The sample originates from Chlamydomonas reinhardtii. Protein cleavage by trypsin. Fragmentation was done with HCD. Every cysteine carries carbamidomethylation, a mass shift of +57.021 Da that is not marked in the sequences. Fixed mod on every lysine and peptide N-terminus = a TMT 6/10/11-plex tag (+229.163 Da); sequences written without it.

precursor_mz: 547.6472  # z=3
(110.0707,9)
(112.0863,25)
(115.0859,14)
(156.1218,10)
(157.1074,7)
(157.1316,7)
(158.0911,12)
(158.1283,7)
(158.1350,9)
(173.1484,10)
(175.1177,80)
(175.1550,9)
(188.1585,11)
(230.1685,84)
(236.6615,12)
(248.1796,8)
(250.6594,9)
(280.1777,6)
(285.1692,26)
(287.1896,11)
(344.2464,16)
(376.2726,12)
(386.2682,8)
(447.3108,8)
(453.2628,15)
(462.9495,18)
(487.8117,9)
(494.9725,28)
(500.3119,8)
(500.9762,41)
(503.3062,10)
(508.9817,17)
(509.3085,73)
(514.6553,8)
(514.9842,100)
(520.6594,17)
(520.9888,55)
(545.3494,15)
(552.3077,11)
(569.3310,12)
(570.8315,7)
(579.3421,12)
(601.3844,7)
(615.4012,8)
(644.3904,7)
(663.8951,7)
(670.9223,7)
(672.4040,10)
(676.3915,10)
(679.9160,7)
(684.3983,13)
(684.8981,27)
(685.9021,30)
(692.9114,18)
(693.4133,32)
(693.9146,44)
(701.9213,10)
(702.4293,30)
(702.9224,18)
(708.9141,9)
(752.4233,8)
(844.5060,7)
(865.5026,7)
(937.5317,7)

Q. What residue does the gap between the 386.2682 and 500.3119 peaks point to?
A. The interval measures 114.0437 and matches asparagine (N), residue mass 114.0429.

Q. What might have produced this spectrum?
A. {"RNS[+79.9663]LSIKER": "98%"}

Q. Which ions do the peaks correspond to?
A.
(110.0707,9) unassigned
(112.0863,25) immonium R-NH3
(115.0859,14) unassigned
(156.1218,10) unassigned
(157.1074,7) y1-H2O
(157.1316,7) unassigned
(158.0911,12) y1-NH3
(158.1283,7) unassigned
(158.1350,9) unassigned
(173.1484,10) unassigned
(175.1177,80) y1
(175.1550,9) unassigned
(188.1585,11) unassigned
(230.1685,84) tag ion
(236.6615,12) unassigned
(248.1796,8) unassigned
(250.6594,9) b2(2+)
(280.1777,6) unassigned
(285.1692,26) b3-H3PO4(2+)
(287.1896,11) unassigned
(344.2464,16) unassigned
(376.2726,12) unassigned
(386.2682,8) b1
(447.3108,8) unassigned
(453.2628,15) unassigned
(462.9495,18) unassigned
(487.8117,9) y6(2+)
(494.9725,28) unassigned
(500.3119,8) b2
(500.9762,41) unassigned
(503.3062,10) unassigned
(508.9817,17) unassigned
(509.3085,73) unassigned
(514.6553,8) unassigned
(514.9842,100) precursor-H3PO4(3+)
(520.6594,17) unassigned
(520.9888,55) unassigned
(545.3494,15) unassigned
(552.3077,11) unassigned
(569.3310,12) b3-H3PO4
(570.8315,7) unassigned
(579.3421,12) y8-H3PO4(2+)
(601.3844,7) unassigned
(615.4012,8) unassigned
(644.3904,7) y3-NH3
(663.8951,7) unassigned
(670.9223,7) unassigned
(672.4040,10) unassigned
(676.3915,10) unassigned
(679.9160,7) unassigned
(684.3983,13) unassigned
(684.8981,27) unassigned
(685.9021,30) unassigned
(692.9114,18) unassigned
(693.4133,32) unassigned
(693.9146,44) unassigned
(701.9213,10) unassigned
(702.4293,30) unassigned
(702.9224,18) unassigned
(708.9141,9) unassigned
(752.4233,8) unassigned
(844.5060,7) y5-NH3
(865.5026,7) unassigned
(937.5317,7) unassigned

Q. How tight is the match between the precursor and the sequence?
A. Calculated m/z: 547.6465; error: +1.3 ppm.

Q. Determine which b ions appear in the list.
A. b1 and b2.

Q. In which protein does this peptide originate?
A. MIR domain-containing protein (CHLRE_16g665450v5, A0A2K3CTW4), residues 2317 to 2325.

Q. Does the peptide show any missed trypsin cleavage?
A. Uncut after R1 and K7; total 2.